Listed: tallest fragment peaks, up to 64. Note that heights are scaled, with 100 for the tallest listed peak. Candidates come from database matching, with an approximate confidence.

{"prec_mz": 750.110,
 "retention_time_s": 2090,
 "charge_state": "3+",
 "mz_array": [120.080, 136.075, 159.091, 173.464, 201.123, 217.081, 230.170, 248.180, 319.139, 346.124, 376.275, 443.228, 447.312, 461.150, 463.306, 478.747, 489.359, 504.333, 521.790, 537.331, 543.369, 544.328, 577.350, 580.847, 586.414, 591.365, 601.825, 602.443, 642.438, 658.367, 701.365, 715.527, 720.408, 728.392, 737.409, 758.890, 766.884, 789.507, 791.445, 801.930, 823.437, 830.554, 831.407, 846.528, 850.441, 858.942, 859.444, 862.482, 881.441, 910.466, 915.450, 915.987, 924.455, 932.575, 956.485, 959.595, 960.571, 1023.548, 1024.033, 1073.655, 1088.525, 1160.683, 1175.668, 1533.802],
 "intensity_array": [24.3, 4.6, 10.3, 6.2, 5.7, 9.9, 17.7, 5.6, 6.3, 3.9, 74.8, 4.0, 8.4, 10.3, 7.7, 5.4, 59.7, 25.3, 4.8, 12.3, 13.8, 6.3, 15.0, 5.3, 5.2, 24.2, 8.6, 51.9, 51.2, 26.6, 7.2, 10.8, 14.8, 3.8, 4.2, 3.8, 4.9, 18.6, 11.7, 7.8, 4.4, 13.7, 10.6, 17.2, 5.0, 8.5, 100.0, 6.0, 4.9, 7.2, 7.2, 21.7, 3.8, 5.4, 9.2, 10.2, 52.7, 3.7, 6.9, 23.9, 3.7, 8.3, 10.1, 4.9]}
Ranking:
- [+229.1629]-VTLVFGNISEEDILLK[+229.1629] (confidence 0.99)
PTMs: a TMT 6/10/11-plex tag on the N-terminus and a TMT 6/10/11-plex tag on K16 | Bonds covered: 13 of 15 | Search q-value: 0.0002 | Protein: NADH-cytochrome b5 reductase (CTHT_0060350, G0SF05) | Location: 239-254 | Protein's organism: Chaetomium thermophilum | Precursor neutral mass: 2247.308 Da
Explained peaks:
120.080	F immonium
201.123	int. IS
217.081	int. SE
230.170	whole tag
319.139	int. FGN
346.124	int. SEE
376.275	y1
461.150	int. SEED
489.359	y2
543.369	b3
602.443	y3
642.438	b4
715.527	y4
789.507	b5
830.554	y5
846.528	b6
932.575	a7
959.595	y6
960.571	b7
1073.655	b8
1160.683	b9
1175.668	y8
1533.802	b12

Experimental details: The sample originates from Thermochaetoides thermophila. Peptides were produced with trypsin as the protease. Setup: Q Exactive Plus, HCD.